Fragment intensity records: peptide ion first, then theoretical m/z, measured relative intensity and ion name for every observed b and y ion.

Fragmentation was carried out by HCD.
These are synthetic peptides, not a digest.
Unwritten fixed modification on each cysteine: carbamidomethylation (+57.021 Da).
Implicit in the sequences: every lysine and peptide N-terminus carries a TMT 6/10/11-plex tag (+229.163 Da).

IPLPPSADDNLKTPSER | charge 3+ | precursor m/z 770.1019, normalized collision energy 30
175.119 (I=110) "y1"
343.254 (I=889) "b1"
440.307 (I=30) "b2"
473.780 (I=10) "y6++"
488.246 (I=60) "y4"
530.322 (I=20) "y7++"
553.391 (I=210) "b3"
587.343 (I=320) "y8++"
589.294 (I=30) "y5"
644.857 (I=240) "y9++"
702.370 (I=20) "y10++"
781.405 (I=30) "y12++"
829.931 (I=70) "y13++"
860.506 (I=40) "b12++"
878.457 (I=999) "y14++"
911.030 (I=40) "b13++"
934.999 (I=50) "y15++"
946.552 (I=30) "y6"
983.526 (I=889) "y16++"
1020.593 (I=60) "b8"
1059.636 (I=10) "y7"
1067.593 (I=50) "b16++"
1135.620 (I=70) "b9"
1173.679 (I=30) "y8"
1288.706 (I=20) "y9"
1403.733 (I=10) "y10"
1561.802 (I=10) "y12"
1658.855 (I=30) "y13"
1755.907 (I=30) "y14"

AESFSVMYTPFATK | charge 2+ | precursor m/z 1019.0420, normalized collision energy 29
301.207 (I=190) "b1"
376.276 (I=340) "y1"
430.250 (I=350) "b2"
477.323 (I=310) "y2"
517.282 (I=190) "b3"
548.361 (I=220) "y3"
664.350 (I=250) "b4"
695.429 (I=40) "y4"
751.382 (I=300) "b5"
792.482 (I=999) "y5"
850.451 (I=450) "b6"
893.529 (I=340) "y6"
981.491 (I=390) "b7"
1056.593 (I=280) "y7"
1144.555 (I=290) "b8"
1187.633 (I=310) "y8"
1245.602 (I=390) "b9"
1286.702 (I=70) "y9"
1373.734 (I=130) "y10"
1489.724 (I=30) "b11"
1520.802 (I=40) "y11"
1560.761 (I=30) "b12"
1607.834 (I=50) "y12"
1661.808 (I=20) "b13"
1736.877 (I=20) "y13"

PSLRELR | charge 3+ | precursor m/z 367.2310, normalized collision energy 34
175.119 (I=699) "y1"
287.177 (I=40) "y4++"
288.203 (I=999) "y2"
327.223 (I=20) "b1"
342.224 (I=509) "b4++"
343.719 (I=90) "y5++"
387.235 (I=80) "y6++"
406.745 (I=679) "b5++"
414.255 (I=999) "b2"
417.246 (I=480) "y3"
527.339 (I=140) "b3"

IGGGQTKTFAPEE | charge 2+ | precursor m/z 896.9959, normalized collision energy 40
277.103 (I=110) "y2"
343.254 (I=739) "b1"
374.156 (I=559) "y3"
400.276 (I=290) "b2"
445.193 (I=80) "y4"
457.297 (I=170) "b3"
514.319 (I=190) "b4"
550.845 (I=490) "b7++"
601.369 (I=819) "b8++"
642.377 (I=390) "b5"
674.903 (I=999) "b9++"
710.422 (I=360) "b10++"
743.425 (I=200) "b6"
823.469 (I=50) "b12++"
1050.567 (I=140) "y7"
1100.683 (I=90) "b7"

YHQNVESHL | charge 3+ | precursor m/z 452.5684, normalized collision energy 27
132.102 (I=120) "y1"
265.650 (I=240) "b2++"
269.161 (I=190) "y2"
292.656 (I=40) "y5++"
329.679 (I=579) "b3++"
356.193 (I=330) "y3"
386.701 (I=769) "b4++"
393.234 (I=240) "b1"
413.706 (I=130) "y7++"
436.235 (I=360) "b5++"
485.235 (I=340) "y4"
500.756 (I=360) "b6++"
530.292 (I=999) "b2"
544.272 (I=360) "b7++"
584.304 (I=270) "y5"
612.802 (I=80) "b8++"
658.351 (I=70) "b3"
698.347 (I=390) "y6"
826.405 (I=60) "y7"
1087.537 (I=50) "b7"

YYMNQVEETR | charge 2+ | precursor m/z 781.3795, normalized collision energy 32
175.119 (I=549) "y1"
276.167 (I=999) "y2"
393.234 (I=549) "b1"
405.209 (I=260) "y3"
534.252 (I=80) "y4"
556.297 (I=440) "b2"
633.320 (I=60) "y5"
687.337 (I=270) "b3"
761.379 (I=80) "y6"
801.380 (I=280) "b4"
875.422 (I=190) "y7"
929.439 (I=470) "b5"
1006.462 (I=310) "y8"
1028.507 (I=330) "b6"
1157.550 (I=380) "b7"
1169.526 (I=639) "y9"
1286.592 (I=390) "b8"

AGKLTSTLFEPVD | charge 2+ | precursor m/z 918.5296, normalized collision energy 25
233.113 (I=20) "y2"
330.166 (I=270) "y3"
459.209 (I=40) "y4"
559.353 (I=20) "b7++"
615.895 (I=90) "b8++"
689.429 (I=160) "b9++"
753.950 (I=999) "b10++"
802.477 (I=120) "b11++"
828.571 (I=10) "b4"
852.011 (I=360) "b12++"
929.618 (I=10) "b5"
1117.698 (I=10) "b7"
1230.782 (I=30) "b8"
1377.851 (I=50) "b9"
1506.893 (I=140) "b10"

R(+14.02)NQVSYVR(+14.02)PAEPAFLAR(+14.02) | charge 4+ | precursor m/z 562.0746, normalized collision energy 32
189.135 (I=729) "y1"
200.647 (I=110) "b1++"
257.669 (I=100) "b2++"
260.172 (I=120) "y2"
321.698 (I=140) "b3++"
344.711 (I=430) "y6++"
371.232 (I=120) "b4++"
373.256 (I=180) "y3"
414.748 (I=100) "b5++"
420.917 (I=410) "b8+++"
493.277 (I=110) "y9++"
496.280 (I=290) "b6++"
519.961 (I=959) "b11+++"
545.814 (I=370) "b7++"
552.312 (I=150) "b12+++"
575.991 (I=350) "b13+++"
591.361 (I=160) "y5"
616.004 (I=70) "y16+++"
625.014 (I=629) "b14+++"
627.870 (I=170) "y11++"
662.709 (I=320) "b15+++"
686.388 (I=180) "b16+++"
688.414 (I=879) "y6"
709.401 (I=210) "y12++"
752.917 (I=999) "y13++"
779.439 (I=100) "b11++"
802.451 (I=210) "y14++"
817.457 (I=70) "y7"
863.484 (I=220) "b13++"
923.502 (I=70) "y16++"
937.018 (I=300) "b14++"
985.547 (I=220) "y9"
993.560 (I=50) "b15++"

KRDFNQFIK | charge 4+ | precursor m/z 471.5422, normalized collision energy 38
286.857 (I=130) "b3+++"
373.894 (I=110) "b5+++"
376.276 (I=999) "y1"
416.580 (I=380) "b6+++"
429.782 (I=70) "b3++"
465.603 (I=70) "b7+++"
489.360 (I=609) "y2"
503.316 (I=50) "b4++"
560.337 (I=320) "b5++"
624.367 (I=400) "b6++"
636.428 (I=150) "y3"
697.901 (I=100) "b7++"
754.443 (I=30) "b8++"
764.487 (I=30) "y4"
1025.598 (I=10) "y6"
1119.667 (I=10) "b5"

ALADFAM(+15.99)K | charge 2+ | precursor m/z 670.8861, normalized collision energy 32
301.207 (I=470) "b1"
376.276 (I=210) "y1"
414.291 (I=400) "b2"
485.328 (I=260) "b3"
523.311 (I=60) "y2"
594.348 (I=100) "y3"
600.355 (I=999) "b4"
741.417 (I=350) "y4"
747.424 (I=210) "b5"
818.461 (I=250) "b6"
856.444 (I=80) "y5"
927.481 (I=190) "y6"
965.496 (I=60) "b7"
1040.565 (I=150) "y7"

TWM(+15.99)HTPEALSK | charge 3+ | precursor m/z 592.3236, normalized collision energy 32
331.218 (I=20) "b1"
376.276 (I=130) "y1"
401.199 (I=360) "b4++"
437.266 (I=400) "y6++"
451.723 (I=500) "b5++"
463.308 (I=480) "y2"
487.790 (I=50) "y7++"
500.250 (I=10) "b6++"
517.297 (I=60) "b2"
556.319 (I=30) "y8++"
564.771 (I=80) "b7++"
576.392 (I=280) "y3"
647.429 (I=400) "y4"
656.831 (I=20) "b9++"
664.333 (I=220) "b3"
776.472 (I=170) "y5"
801.392 (I=150) "b4"
873.524 (I=999) "y6"
902.439 (I=200) "b5"
974.572 (I=40) "y7"

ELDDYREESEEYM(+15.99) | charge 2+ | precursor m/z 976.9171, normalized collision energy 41
166.053 (I=160) "y1"
329.117 (I=90) "y2"
359.213 (I=539) "b1"
472.297 (I=150) "b2"
511.261 (I=90) "b6++"
575.783 (I=40) "b7++"
587.324 (I=490) "b3"
640.304 (I=80) "b8++"
683.820 (I=30) "b9++"
702.351 (I=999) "b4"
748.341 (I=190) "b10++"
812.862 (I=160) "b11++"
865.414 (I=160) "b5"
894.394 (I=20) "b12++"

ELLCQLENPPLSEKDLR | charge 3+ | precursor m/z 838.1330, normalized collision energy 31
175.119 (I=100) "y1"
288.203 (I=999) "y2"
359.213 (I=100) "b1"
472.297 (I=100) "b2"
585.381 (I=300) "b3"
642.380 (I=599) "y9++"
699.401 (I=300) "y10++"
745.412 (I=100) "b4"
873.470 (I=300) "b5"
986.554 (I=100) "b6"
1113.098 (I=799) "b15++"
1115.597 (I=300) "b7"
1169.640 (I=100) "b16++"
1186.699 (I=200) "y8"
1229.640 (I=400) "b8"
1283.752 (I=300) "y9"

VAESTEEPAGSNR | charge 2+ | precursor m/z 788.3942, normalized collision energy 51
175.119 (I=729) "y1"
289.162 (I=110) "y2"
329.239 (I=999) "b1"
376.194 (I=70) "y3"
400.276 (I=509) "b2"
433.215 (I=120) "y4"
504.252 (I=40) "y5"
524.239 (I=30) "y10++"
529.318 (I=500) "b3"
601.305 (I=579) "y6"
616.350 (I=360) "b4"
717.398 (I=200) "b5"
730.348 (I=80) "y7"
846.441 (I=200) "b6"
859.390 (I=30) "y8"
975.483 (I=80) "b7"